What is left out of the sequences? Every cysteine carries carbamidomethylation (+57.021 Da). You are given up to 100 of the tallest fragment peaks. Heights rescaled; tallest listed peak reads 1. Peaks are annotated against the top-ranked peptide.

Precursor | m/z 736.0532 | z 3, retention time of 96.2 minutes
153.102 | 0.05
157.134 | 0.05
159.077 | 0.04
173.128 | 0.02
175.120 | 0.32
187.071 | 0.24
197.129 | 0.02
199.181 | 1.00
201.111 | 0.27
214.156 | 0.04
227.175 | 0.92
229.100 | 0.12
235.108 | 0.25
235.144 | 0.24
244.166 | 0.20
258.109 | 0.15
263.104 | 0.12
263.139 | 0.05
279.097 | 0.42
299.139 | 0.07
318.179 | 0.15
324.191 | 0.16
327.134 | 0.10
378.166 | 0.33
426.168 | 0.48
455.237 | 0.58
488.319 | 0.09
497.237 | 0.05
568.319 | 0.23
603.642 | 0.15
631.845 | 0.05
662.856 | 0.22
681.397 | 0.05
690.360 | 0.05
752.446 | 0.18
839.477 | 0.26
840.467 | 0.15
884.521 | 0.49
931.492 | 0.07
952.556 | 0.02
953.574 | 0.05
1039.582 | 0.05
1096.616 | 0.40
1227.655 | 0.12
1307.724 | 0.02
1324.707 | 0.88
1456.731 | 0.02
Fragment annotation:
318.179	y3 +GNK
455.237	y4 +H
568.319	y5 +L
681.397	y6 +L
752.446	y7 +A
839.477	y8 +S
952.556	y9 +L
1039.582	y10 +S
1096.616	y11 +G
1227.655	y12 +M
1324.707	y13 +P
662.856	y13 2+
227.175	b2 +LL
199.181	a2
159.077	internal SA
229.100	internal MP
235.108	internal DF-CO
235.144	internal VY-CO
263.104	internal DF
263.139	internal VY
279.097	internal YD
378.166	internal VYD
426.168	internal YDF
ID: LLVYDFMPMGSLSALLHGNK
Probability correct: 0.99
Monoisotopic mass: 2205.1326 Da
Precursor error: +2.3 ppm
Share of listed intensity explained: 71%
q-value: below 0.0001
Neutral mass: 2205.138 Da
Order taken from the database: V3-M7, G18-K20

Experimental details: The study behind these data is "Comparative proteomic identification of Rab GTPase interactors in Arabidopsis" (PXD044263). Source organism: Arabidopsis thaliana. The proteins were cleaved with trypsin. MS/MS acquired on Q Exactive.